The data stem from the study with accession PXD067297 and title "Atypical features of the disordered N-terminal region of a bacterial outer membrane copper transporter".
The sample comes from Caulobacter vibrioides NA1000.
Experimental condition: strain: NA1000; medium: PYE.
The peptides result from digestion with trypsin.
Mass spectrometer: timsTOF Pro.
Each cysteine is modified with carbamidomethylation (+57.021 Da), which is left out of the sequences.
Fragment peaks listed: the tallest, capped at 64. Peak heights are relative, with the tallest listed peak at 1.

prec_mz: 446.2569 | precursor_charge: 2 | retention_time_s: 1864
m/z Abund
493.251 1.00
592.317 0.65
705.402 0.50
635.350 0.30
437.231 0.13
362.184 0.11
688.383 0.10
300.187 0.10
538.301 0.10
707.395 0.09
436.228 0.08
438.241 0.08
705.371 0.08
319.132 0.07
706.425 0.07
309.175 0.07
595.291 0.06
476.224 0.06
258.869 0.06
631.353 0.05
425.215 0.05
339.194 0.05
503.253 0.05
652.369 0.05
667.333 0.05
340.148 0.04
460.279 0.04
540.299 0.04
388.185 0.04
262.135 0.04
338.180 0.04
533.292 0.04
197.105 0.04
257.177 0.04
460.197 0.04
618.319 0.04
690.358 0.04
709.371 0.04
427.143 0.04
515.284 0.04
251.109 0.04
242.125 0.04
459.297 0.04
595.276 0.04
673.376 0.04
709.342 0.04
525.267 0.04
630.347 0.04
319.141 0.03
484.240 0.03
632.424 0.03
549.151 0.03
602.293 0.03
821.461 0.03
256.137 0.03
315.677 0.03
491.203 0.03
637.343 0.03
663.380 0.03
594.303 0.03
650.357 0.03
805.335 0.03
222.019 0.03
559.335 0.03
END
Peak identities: y4 at 436.228, y5 +G at 493.251, y6 +V at 592.317, y7 +L at 705.402, b3 +SVL at 300.187, y3-NH3 at 362.184, y5-NH3 at 476.224, y7-NH3 at 688.383, internal-GGFG at 319.141
Potential peptides: {"SVLVGGFGR": "near certain, 99%"}
Mods: none
Formula: C40H66N12O11
Error: +2.1 ppm
Share of listed intensity explained: 49%
Bonds covered: 4 of 8
Protein match: Peptidase, M16 family (CCNA_03699, A0A0H3CC94)
Protein positions: 848-856
Precursor neutral mass: 890.499 Da